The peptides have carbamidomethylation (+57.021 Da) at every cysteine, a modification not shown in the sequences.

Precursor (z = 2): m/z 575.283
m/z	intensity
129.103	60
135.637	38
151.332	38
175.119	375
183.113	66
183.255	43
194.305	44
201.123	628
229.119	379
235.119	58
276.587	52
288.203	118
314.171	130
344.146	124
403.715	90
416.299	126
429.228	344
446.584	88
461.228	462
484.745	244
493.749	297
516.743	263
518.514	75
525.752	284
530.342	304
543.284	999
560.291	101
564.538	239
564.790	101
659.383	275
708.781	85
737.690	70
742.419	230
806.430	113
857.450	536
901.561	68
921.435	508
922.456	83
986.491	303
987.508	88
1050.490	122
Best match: VEDM[+15.9949]ENKIR
Chance of being right: 0.99
Also possible: none
PTMs: oxidation on M4; Formula: C46H80N14O18S; Share of listed intensity explained: 72%; Bond coverage: 8 of 8; From protein: F-actin-capping protein subunit beta (CAPZB, P47756); Organism: Homo sapiens; Precursor neutral mass: 1148.551 Da
What each peak is: {"175.12": "y1", "201.12": "a2", "229.12": "b2", "288.20": "y2", "344.15": "b3", "403.72": "y6++", "416.30": "y3", "429.23": "y7-CH4SO++", "461.23": "y7++", "493.75": "y8-CH4SO++", "516.74": "y8-H2O++", "525.75": "y8++", "530.34": "y4", "543.28": "prec-CH4SO++", "659.38": "y5", "742.42": "y6-CH4SO", "857.45": "y7-CH4SO", "986.49": "y8-CH4SO", "1050.49": "y8"}

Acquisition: This sample is of Homo sapiens origin. Fragmentation by HCD.